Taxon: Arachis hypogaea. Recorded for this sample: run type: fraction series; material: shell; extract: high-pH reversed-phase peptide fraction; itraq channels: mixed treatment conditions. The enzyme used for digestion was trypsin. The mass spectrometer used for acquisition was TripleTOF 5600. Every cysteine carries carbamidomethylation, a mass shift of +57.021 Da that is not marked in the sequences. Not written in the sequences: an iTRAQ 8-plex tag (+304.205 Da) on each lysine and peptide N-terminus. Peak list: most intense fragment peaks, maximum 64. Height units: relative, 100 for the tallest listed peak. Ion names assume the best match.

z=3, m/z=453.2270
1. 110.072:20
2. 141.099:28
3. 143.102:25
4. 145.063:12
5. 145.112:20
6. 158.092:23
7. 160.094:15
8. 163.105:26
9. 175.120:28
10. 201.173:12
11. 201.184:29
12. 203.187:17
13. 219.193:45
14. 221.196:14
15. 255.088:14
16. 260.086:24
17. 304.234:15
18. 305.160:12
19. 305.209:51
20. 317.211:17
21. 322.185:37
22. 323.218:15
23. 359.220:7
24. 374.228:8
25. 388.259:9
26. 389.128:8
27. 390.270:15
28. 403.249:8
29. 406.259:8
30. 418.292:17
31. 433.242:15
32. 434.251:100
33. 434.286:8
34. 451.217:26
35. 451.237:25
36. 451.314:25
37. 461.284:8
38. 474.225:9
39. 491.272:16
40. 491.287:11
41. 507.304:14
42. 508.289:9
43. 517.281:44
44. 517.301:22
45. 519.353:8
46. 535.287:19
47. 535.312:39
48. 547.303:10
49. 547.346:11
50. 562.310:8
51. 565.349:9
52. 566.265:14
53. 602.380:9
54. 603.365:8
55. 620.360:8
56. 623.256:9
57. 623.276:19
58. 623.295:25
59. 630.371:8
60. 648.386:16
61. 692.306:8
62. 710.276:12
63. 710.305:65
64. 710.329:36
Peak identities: y1+ +R (175.120), y2+ +F (322.185), y3+ +E (451.237), y4+ +D (566.265), y5+ +G (623.276), y6+ +S (710.305), b1+ +E (434.251), b2+ +T (535.312), b3+ +I (648.386), y1-NH3+ (158.092), y2-NH3+ (305.160), y6-H2O+ (692.306), b2-H2O+ (517.301), b3-H2O+ (630.371), a1+ (406.259), a2+ (507.304), internal-SGD (260.086), internal-SGDE (389.128)
Putative IDs: {"ETISGDEFR": "80%", "ETLSGDEFR": "20%"}
These differ only by I and L, which have the same mass.